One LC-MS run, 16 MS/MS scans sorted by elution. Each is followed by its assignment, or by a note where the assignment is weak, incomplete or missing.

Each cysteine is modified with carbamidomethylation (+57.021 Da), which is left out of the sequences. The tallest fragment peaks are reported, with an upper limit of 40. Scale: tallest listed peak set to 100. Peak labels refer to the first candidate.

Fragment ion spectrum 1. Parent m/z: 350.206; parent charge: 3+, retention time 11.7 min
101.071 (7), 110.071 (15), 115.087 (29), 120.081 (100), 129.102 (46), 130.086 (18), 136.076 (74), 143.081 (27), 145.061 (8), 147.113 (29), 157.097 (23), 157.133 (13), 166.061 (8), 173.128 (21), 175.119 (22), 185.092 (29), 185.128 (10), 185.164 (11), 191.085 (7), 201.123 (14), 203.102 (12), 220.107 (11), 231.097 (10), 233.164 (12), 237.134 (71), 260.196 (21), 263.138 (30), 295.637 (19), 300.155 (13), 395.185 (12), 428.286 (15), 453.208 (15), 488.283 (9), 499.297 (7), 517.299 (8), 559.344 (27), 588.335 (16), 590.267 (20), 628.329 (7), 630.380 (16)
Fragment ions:
147.113: y1
260.196: y2
428.286: y4
129.102: y1-H2O
130.086: y1-NH3
136.076: immonium Y
Shortlist:
  YTEVKPALK (prob. 0.90)
Mods: none

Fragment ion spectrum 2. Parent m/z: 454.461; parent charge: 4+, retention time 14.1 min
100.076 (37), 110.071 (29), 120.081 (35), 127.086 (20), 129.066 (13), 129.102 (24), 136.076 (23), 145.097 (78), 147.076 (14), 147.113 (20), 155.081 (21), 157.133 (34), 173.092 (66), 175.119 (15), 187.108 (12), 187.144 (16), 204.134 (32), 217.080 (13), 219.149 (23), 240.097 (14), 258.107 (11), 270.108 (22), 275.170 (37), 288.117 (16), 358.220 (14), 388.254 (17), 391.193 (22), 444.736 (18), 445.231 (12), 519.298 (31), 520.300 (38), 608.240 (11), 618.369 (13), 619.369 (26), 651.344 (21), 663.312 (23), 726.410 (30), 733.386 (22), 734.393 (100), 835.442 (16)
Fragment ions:
175.119: y1
608.240: y5
258.107: b2
240.097: b2-H2O
110.071: immonium H
136.076: immonium Y
Shortlist:
  QELSHALYQHDSACR (prob. 0.60)
  another sequence or form (prob. 0.40)
Likely co-fragmented peptide: ATDVMIAGK/2 at m/z 453.24, with y1 147.113, b2 173.092, y2 204.134, y3 275.170, b3 288.117, y4 388.254, y5 519.298, y7 733.386

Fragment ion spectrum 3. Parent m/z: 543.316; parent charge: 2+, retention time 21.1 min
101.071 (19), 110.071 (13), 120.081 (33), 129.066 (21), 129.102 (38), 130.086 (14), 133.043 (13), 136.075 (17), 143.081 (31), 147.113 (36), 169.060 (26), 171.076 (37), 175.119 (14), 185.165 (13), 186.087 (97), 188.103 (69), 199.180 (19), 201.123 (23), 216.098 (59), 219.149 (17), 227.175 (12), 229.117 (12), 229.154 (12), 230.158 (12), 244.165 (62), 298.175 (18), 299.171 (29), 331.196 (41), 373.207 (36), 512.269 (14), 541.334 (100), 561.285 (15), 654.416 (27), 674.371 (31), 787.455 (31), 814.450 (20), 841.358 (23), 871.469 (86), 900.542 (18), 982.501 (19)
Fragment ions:
147.113: y1
373.207: y3
561.285: y5
674.371: y6
787.455: y7
900.542: y8
186.087: b2
299.171: b3
129.102: y1-H2O
130.086: y1-NH3
169.060: b2-NH3
101.071: immonium Q
Shortlist:
  GQIIISTPEK (prob. 0.99)
Mods: none

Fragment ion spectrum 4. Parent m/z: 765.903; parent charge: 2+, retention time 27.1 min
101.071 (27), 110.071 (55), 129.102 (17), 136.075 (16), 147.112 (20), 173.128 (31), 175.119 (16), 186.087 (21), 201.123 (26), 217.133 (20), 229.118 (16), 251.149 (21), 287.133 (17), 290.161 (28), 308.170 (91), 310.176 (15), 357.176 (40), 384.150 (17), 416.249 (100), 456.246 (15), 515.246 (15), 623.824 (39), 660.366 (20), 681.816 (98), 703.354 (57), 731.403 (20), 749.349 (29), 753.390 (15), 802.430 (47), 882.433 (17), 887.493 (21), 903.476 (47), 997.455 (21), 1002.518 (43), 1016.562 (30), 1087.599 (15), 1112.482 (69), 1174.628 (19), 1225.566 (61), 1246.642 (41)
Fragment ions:
147.112: y1
416.249: y4
802.430: y8
903.476: y9
1016.562: y10
1087.599: y11
1174.628: y12
229.118: b2
357.176: b3
515.246: b5
129.102: y1-H2O
201.123: a2
287.133: internal QSA
101.071: immonium Q
Shortlist:
  IDQSALTGESLPATK (prob. 0.99)
Mods: none
Likely co-fragmented peptide: GLHLDDEYTASVGR/2 at m/z 766.87, with y1 175.119, b3 308.170, y7 753.390, y8 882.433, y9 997.455, y10 1112.482, y11 1225.566

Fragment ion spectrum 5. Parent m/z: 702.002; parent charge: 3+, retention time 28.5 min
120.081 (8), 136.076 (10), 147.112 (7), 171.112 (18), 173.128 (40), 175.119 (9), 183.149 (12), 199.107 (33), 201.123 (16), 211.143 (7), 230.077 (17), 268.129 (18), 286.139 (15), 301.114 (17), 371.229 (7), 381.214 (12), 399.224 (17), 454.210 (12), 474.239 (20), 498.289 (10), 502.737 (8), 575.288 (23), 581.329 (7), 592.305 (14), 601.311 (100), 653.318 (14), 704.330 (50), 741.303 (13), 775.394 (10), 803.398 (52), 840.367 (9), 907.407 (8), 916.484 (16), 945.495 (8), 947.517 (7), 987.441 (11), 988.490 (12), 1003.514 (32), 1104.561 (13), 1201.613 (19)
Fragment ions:
147.112: y1
741.303: y7
840.367: y8
987.441: y9
907.407: b8
454.210: b8 2+
502.737: b9 2+
120.081: immonium F
136.076: immonium Y
Shortlist:
  GVHFHNSQPLFVSGGDDYK (prob. 0.90)
Mods: none
Likely co-fragmented peptide: SLPTSLVETGQNR/2 at m/z 701.37, with y1 175.119, b2 201.123, b4 399.224, y4 474.239, y5 575.288, y6 704.330, y7 803.398, y8 916.484, y9 1003.514, y10 1104.561, y11 1201.613

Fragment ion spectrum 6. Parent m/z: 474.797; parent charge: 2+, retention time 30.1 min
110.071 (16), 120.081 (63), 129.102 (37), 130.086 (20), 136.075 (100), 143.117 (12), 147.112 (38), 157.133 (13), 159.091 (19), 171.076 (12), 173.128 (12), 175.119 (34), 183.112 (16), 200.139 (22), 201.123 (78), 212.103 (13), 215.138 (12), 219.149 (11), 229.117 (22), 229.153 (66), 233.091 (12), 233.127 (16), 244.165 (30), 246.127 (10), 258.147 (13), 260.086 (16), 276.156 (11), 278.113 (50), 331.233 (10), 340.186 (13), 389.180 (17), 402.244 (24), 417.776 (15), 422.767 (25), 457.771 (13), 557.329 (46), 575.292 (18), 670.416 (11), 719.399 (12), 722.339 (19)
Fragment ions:
147.112: y1
244.165: y2
417.776: y8 2+
212.103: b2
129.102: y1-H2O
130.086: y1-NH3
Shortlist:
  NPGPILLPK (prob. 0.90)
Mods: none

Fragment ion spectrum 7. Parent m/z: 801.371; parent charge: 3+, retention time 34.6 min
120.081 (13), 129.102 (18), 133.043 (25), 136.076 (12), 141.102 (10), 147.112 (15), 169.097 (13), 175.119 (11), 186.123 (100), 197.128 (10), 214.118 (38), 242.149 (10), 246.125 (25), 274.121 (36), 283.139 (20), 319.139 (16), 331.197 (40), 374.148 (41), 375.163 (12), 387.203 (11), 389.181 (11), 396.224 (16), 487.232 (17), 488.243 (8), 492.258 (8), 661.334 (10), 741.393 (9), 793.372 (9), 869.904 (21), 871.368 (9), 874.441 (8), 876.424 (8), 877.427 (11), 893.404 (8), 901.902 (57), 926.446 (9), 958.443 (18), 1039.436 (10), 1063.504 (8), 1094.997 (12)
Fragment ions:
147.112: y1
1039.436: y10
901.902: y18 2+
958.443: y19 2+
1094.997: y21 2+
214.118: b2
374.148: b3
487.232: b4
129.102: y1-H2O
869.904: y18-CH4SO 2+
926.446: y19-CH4SO 2+
186.123: a2
141.102: internal PA-CO
169.097: internal PA
197.128: internal PV
246.125: internal CI-CO
274.121: internal CI
283.139: internal NPA
387.203: internal CII
492.258: internal PVSAH
133.043: immonium C(cam)
Shortlist:
  NVCIIPVSAHGTNPASAAM(+15.99)CGMK (prob. 0.70)
  NVCIIPVSAHGTNPASAAMCGM(+15.99)K (prob. 0.15)
Positional isomers that this scan does not fully resolve.

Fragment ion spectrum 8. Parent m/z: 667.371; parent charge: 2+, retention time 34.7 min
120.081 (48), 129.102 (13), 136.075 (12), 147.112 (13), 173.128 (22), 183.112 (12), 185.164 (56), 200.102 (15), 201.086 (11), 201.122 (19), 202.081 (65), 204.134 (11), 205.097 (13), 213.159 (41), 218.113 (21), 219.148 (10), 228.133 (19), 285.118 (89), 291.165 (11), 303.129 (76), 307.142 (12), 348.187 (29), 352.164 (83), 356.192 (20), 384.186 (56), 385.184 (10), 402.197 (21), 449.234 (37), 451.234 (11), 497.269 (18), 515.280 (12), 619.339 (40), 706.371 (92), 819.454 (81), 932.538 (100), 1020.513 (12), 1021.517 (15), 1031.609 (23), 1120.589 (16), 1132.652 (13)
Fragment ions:
147.112: y1
204.134: y2
291.165: y3
348.187: y4
449.234: y5
619.339: y7
706.371: y8
819.454: y9
932.538: y10
1031.609: y11
1132.652: y12
202.081: b2
303.129: b3
402.197: b4
515.280: b5
129.102: y1-H2O
285.118: b3-H2O
384.186: b4-H2O
497.269: b5-H2O
173.128: internal TV-CO
183.112: internal TV-H2O
185.164: internal VL-CO
201.122: internal TV
213.159: internal VL
Shortlist:
  SNTVLLSGLTGSGK (prob. 0.99)
Mods: none

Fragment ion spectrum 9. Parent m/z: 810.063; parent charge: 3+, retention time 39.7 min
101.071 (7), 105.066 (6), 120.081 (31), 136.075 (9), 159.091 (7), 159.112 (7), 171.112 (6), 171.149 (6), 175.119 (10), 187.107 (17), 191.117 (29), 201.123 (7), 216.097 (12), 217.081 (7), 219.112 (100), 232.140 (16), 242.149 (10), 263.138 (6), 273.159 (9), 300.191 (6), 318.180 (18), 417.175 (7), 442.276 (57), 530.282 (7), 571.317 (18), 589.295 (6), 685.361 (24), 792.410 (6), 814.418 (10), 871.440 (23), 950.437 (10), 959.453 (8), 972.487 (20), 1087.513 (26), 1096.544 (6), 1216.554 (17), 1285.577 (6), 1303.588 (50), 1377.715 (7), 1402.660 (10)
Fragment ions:
175.119: y1
1096.544: y9
589.295: b6
814.418: b8
171.112: a2
101.071: immonium Q
120.081: immonium F
136.075: immonium Y
Shortlist:
  TPGGYIPQQFENPANPEIHYR (prob. 0.60)
  another sequence or form (prob. 0.40)
Likely co-fragmented peptide: FAVSEDTWNEPLGR/2 at m/z 810.89, with b2 219.112, y2 232.140, b3 318.180, y4 442.276, y5 571.317, y6 685.361, y7 871.440, y8 972.487, y9 1087.513, y10 1216.554, y11 1303.588, y12 1402.660

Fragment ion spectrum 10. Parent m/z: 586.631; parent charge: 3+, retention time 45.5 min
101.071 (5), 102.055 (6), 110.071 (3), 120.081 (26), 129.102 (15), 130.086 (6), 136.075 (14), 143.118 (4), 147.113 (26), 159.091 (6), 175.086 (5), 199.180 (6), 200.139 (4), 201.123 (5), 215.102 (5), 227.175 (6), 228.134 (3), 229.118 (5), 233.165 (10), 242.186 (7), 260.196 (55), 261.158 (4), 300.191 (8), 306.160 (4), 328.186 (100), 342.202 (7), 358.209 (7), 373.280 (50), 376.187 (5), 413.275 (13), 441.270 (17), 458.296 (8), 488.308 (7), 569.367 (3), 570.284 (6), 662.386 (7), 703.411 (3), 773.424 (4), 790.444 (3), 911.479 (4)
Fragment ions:
147.113: y1
260.196: y2
458.296: y4
662.386: y6
790.444: y7
129.102: y1-H2O
130.086: y1-NH3
242.186: y2-H2O
441.270: y4-NH3
773.424: y7-NH3
102.055: a1
101.071: immonium Q
120.081: immonium F
136.075: immonium Y
Shortlist:
  EFATQYEVQGFPTIK (prob. 0.90)
Mods: none

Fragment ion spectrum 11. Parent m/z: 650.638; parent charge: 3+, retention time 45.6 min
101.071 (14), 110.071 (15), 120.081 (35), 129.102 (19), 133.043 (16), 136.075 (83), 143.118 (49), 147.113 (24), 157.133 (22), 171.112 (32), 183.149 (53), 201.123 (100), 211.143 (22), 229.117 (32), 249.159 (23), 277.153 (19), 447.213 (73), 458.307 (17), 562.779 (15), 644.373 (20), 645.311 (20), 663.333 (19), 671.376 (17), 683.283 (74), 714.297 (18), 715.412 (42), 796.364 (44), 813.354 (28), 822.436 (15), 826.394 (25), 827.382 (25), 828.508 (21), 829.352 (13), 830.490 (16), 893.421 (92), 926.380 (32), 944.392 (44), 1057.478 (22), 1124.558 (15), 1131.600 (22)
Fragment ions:
147.113: y1
683.283: y6
796.364: y7
893.421: y8
447.213: y8 2+
229.117: b2
813.354: b7
944.392: b8
1057.478: b9
129.102: y1-H2O
926.380: b8-H2O
201.123: a2
183.149: internal IP-CO
211.143: internal IP
110.071: immonium H
133.043: immonium C(cam)
Shortlist:
  DLSLCHSMIPLGSCTMK (prob. 0.90)
Mods: only the fixed ones
Likely co-fragmented peptide: AVDSTLAADLGLR/2 at m/z 651.36, with b2 171.112, y4 458.307, y6 644.373, y7 715.412, y11 1131.600

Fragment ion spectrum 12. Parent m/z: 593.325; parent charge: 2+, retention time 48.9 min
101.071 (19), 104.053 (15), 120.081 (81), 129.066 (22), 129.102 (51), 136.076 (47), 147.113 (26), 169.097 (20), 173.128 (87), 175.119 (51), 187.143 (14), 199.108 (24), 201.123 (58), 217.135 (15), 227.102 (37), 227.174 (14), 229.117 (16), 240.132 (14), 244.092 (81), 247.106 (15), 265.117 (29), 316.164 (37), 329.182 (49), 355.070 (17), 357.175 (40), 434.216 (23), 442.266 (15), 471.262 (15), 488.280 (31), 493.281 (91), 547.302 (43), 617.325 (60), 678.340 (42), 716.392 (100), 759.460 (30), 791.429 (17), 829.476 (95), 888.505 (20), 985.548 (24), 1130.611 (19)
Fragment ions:
175.119: y1
488.280: y4
617.325: y5
716.392: y6
829.476: y7
129.066: b2
244.092: b3
357.175: b4
101.071: a2
329.182: a4
Shortlist:
  GADILVEALER (prob. 0.99)
Mods: none
Likely co-fragmented peptide: EYVEKPELLMLQMR/3 at m/z 593.64, with y3 434.216, y4 547.302, y5 678.340, y6 791.429, y9 1130.611

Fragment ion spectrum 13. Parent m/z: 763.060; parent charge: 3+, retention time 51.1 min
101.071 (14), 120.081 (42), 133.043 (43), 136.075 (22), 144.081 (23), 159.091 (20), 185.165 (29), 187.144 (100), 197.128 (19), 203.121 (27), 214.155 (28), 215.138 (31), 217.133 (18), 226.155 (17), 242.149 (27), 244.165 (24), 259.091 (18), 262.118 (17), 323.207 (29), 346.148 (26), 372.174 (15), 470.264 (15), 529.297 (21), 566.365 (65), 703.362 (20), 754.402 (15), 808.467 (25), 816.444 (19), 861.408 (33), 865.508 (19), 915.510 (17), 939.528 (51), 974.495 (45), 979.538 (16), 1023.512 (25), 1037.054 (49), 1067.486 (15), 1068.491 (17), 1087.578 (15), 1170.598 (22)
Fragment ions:
244.165: y2
566.365: y5
939.528: y8
470.264: y8 2+
861.408: b8
974.495: b9
1087.578: b10
226.155: y2-H2O
1023.512: y18-NH3 2+
197.128: a2
323.207: internal PPK
101.071: immonium Q
120.081: immonium F
133.043: immonium C(cam)
Shortlist:
  (-17.03)-QIEDAHIAILTCPFEPPKPK (prob. 0.90)
Mods: cyclisation to pyroglutamate on the N-terminus

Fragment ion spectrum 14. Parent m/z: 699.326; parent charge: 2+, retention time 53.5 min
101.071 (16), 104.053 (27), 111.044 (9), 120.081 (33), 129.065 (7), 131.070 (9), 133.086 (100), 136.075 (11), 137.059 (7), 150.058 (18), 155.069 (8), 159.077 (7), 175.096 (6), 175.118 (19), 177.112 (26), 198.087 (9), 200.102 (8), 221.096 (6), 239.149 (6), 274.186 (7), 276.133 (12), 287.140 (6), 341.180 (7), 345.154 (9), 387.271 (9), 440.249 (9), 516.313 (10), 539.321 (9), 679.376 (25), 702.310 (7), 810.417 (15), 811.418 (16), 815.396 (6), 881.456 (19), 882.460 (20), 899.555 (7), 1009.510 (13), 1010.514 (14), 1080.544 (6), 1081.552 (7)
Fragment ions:
150.058: y1
221.096: y2
702.310: b6
815.396: b7
101.071: a1
104.053: immonium M
120.081: immonium F
Shortlist:
  QELAEMIFQSAM (prob. 0.90)
Mods: none
Likely co-fragmented peptide: VSGPVVVADGMAGAAMYELVR/3 at m/z 698.02, with y1 175.118, y2 274.186, b4 341.180, y3 387.271, b5 440.249, y4 516.313, b6 539.321, y5 679.376, y6 810.417, y7 881.456, y9 1009.510, y10 1080.544

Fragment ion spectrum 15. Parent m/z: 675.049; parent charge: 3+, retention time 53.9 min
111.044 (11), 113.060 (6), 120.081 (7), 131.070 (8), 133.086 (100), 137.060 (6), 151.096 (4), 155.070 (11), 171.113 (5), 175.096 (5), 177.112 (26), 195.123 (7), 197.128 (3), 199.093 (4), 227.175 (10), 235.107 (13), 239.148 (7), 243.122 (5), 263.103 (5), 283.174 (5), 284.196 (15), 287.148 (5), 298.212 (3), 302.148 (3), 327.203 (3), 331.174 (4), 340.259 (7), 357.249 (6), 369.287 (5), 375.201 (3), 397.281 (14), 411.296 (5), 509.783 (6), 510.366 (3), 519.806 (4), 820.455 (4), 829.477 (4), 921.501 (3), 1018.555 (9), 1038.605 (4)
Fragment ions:
357.249: y3
829.477: y8
Shortlist:
  VGVPVLGVVENMSGLSQPLK (prob. 0.60)
  another sequence or form (prob. 0.40)

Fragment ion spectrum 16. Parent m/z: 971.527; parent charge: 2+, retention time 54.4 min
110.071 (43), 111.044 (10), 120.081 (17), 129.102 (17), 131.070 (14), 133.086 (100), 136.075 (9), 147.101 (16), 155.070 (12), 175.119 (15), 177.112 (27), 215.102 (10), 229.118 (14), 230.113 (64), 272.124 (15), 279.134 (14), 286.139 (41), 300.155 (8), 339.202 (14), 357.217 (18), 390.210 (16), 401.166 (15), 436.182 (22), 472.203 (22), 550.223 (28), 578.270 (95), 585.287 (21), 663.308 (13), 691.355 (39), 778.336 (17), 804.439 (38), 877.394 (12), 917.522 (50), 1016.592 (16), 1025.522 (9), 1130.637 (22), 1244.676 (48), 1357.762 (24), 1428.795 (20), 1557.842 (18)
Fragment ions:
175.119: y1
390.210: y3
578.270: y5
691.355: y6
804.439: y7
917.522: y8
1016.592: y9
1130.637: y10
1244.676: y11
1357.762: y12
1428.795: y13
1557.842: y14
229.118: b2
286.139: b3
585.287: b6
1025.522: b10
272.124: internal DGV
300.155: internal VEA
401.166: internal DGVE
Shortlist:
  IDGVEALNNVLLIGMTNR (prob. 0.99)
Mods: none

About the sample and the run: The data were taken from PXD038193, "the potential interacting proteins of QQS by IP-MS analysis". The sample derives from Arabidopsis thaliana. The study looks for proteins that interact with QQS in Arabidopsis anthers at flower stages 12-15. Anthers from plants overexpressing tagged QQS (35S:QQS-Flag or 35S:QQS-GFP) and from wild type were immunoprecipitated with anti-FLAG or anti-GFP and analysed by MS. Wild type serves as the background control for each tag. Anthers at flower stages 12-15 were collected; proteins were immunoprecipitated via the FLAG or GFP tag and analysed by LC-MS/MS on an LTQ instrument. Conditions of this sample: material: anthers; time: flower stage 12-15; genotype: QQS overexpression (35S:QQS-Flag); extract: anti-FLAG immunoprecipitation. Digestion was done with trypsin. The instrument in this experiment was LTQ; ions were fragmented by HCD.